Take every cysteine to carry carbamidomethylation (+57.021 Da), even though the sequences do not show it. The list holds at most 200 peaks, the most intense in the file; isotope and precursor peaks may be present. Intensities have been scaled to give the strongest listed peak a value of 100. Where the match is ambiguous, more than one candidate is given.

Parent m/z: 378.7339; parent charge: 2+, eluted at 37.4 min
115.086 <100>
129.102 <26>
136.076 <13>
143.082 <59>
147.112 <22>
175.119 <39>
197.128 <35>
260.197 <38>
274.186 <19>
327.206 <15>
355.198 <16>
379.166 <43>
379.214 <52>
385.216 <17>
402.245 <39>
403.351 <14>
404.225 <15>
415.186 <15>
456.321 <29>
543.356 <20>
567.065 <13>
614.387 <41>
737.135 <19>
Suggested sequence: AAASPVLK
Confidence: confident
Molecular formula: C34H61N9O10
Matched intensity: 55%
Bond coverage: 5 of 7
Cleavage: one end was not made by the enzyme
Residues the ladder does not order: P5-V6
Assignments: 115.086 a2, 143.082 b2, 614.387 y6, 260.197 y2, 197.128 PV internal, 456.321 y4, 129.102 y1-H2O, 147.112 y1, 543.356 y5, 355.198 ASPV internal

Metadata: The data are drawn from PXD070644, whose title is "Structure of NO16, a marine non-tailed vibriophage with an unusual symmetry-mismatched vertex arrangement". Species in the dataset: Vibrio anguillarum and Elsinorevirus NO16. Recorded for this sample: strain: NO16; material: purified virions; extract: S-Trap trypsin digestion; genome: MH730557. The peptides come from proteins digested with trypsin. The instrument was Orbitrap Exploris 240, and the fragmentation method was HCD.